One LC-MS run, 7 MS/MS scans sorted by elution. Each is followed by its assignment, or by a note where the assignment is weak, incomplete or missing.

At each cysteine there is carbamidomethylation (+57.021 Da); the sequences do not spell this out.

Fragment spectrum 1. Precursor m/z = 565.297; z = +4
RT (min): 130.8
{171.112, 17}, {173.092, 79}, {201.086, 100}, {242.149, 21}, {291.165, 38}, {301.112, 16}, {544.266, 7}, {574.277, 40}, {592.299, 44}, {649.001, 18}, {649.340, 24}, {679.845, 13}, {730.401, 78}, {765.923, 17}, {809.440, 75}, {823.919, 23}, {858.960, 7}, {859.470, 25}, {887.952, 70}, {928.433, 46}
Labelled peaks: y3 +SGK (291.165), y6 +PAD (574.277), y9 +PEQ (928.433), y15++ (823.919), y17++ +GA (887.952), y17+++ (592.299), y19+++ +GL (649.001), b2 +AE (201.086), a2 (173.092), internal LG (171.112), internal LGA (242.149), y19+++ iso1 (649.340)
Ranking:
1) AELGLGASDLFKKPEQPADSGK [very likely, 90%]
Bond coverage: 7 of 21
Organism: Pseudomonas putida

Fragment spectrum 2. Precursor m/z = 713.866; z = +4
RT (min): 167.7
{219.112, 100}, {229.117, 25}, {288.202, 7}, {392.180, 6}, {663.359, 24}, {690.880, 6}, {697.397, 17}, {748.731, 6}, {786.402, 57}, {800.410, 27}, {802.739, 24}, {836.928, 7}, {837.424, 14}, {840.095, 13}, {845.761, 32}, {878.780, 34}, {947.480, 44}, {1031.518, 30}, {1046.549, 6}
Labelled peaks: y5 (663.359), y6 +H (800.410), y7 +F (947.480), y8 +V (1046.549), y13++ (786.402), y14++ +T (836.928), y20+++ (802.739), y21+++ +E (845.761), y22+++ +V (878.780), b2 +AF (219.112), b7 (837.424), internal VE (229.117), internal VEY (392.180)
Ranking:
1) AFVEYLNTNKTPVNSQVFHFNVQR [very likely, 90%]
Bond coverage: 10 of 23
Organism: Pseudomonas putida

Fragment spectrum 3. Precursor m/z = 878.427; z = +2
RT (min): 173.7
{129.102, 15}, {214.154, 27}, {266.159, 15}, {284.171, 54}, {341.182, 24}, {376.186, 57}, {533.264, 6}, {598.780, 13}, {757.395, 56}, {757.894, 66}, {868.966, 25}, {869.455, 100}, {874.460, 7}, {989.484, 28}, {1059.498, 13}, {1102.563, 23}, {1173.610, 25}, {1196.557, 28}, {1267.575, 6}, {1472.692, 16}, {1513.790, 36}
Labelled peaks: y2 +HK (284.171), y9 (1059.498), y10 +H (1196.557), y10++ (598.780), y11 +A (1267.575), b3 +LFD (376.186), b13 (1472.692), y1-H2O (129.102), y2-H2O (266.159)
Ranking:
1) LFDLAHEDIMGMVHK [very likely, 90%]
Bond coverage: 5 of 14
Organism: Pseudomonas putida

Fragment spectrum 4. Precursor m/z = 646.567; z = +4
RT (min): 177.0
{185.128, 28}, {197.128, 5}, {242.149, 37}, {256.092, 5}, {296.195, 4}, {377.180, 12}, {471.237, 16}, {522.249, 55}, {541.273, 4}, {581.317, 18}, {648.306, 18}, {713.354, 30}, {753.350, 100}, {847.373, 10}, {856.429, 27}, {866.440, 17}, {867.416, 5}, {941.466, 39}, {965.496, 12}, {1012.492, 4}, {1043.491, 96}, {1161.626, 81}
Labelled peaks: y6 (847.373), y8 +PV (1043.491), y8++ (522.249), b2 +AL (185.128), b7 (713.354), b9 +LD (941.466), b9++ (471.237), internal PV (197.128)
Ranking:
1) ALERDGALDAAADTGLPVCLMHMR [very likely, 90%]
Bond coverage: 5 of 23
Organism: Pseudomonas putida
Likely interfering peptide: ALGAYSVLPVVLPDGEAHK/3 at m/z 646.02, with b3 (242.149), y5 (541.273), y7 (753.350), y9 (965.496), y11 (1161.626)

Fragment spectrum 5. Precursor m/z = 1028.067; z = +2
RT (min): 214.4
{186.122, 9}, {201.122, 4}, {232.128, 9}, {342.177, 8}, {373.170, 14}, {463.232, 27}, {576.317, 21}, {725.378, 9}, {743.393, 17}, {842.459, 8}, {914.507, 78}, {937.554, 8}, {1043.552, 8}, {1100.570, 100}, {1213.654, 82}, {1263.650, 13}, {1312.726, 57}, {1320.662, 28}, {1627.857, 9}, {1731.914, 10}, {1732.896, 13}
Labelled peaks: y4 (463.232), y5 +L (576.317), y8 +PQI (914.507), y9 +E (1043.552), y10 +G (1100.570), y11 +L (1213.654), y12 +V (1312.726), y15 +DSL (1627.857), b8 (743.393), b9 +V (842.459), b8-H2O (725.378), internal SL (201.122), internal SGLD (373.170)
Ranking:
1) VASGLDSLVLGEPQILGQMK [very likely, 90%]
Bond coverage: 8 of 19
Organism: Pseudomonas putida

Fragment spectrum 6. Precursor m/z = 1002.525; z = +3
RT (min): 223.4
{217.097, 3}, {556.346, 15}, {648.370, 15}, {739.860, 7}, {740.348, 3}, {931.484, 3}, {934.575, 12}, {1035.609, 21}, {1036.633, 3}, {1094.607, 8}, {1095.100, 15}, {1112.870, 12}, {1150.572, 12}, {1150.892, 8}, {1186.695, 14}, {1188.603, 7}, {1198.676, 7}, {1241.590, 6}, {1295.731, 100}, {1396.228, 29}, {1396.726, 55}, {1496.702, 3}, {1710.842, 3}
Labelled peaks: y8 (934.575), y9 +T (1035.609), y10 +Y (1198.676), y11 +P (1295.731), y11++ (648.370), y24++ (1396.228), b15 (1710.842), y24++ iso1 (1396.726)
Ranking:
1) TLPENWQTRLPDASTPYTSTIVFLVR [toss-up, 60%]

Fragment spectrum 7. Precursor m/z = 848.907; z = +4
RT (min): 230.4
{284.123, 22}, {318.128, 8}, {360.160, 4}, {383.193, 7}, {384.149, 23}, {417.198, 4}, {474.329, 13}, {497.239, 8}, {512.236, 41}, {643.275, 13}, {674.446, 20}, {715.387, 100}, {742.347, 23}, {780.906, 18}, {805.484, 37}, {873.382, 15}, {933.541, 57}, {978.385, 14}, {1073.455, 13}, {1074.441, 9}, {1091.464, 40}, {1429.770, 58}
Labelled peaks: y4 (474.329), y6 +TV (674.446), y7 +M (805.484), y8 +Q (933.541), y13 (1429.770), y13++ (715.387), y14++ +M (780.906), b3 +TTD (318.128), b4 +V (417.198), b9 (978.385), b10 +L (1091.464), b10-H2O (1073.455), b10-NH3 (1074.441), internal PEG (284.123), internal VEM (360.160), internal PEGV (383.193), internal PGDN (384.149), internal PEGVE (512.236), internal PEGVEM (643.275)
Ranking:
1) TTDVTGNCELPEGVEMVMPGDNIQMTVTLIK [very likely, 90%]
Bond coverage: 10 of 30

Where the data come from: The sample comes from Pseudomonas putida KT2440. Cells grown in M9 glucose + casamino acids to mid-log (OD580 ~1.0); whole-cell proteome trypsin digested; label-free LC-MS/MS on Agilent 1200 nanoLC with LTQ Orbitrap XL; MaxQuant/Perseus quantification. Recorded for this sample: strain: PaW85 (KT2440 isogenic); material: whole cells; genotype: wild type; medium: M9 glucose + casamino acids; time: mid-log phase. Proteins were proteolysed with trypsin. The instrument was LTQ Orbitrap XL.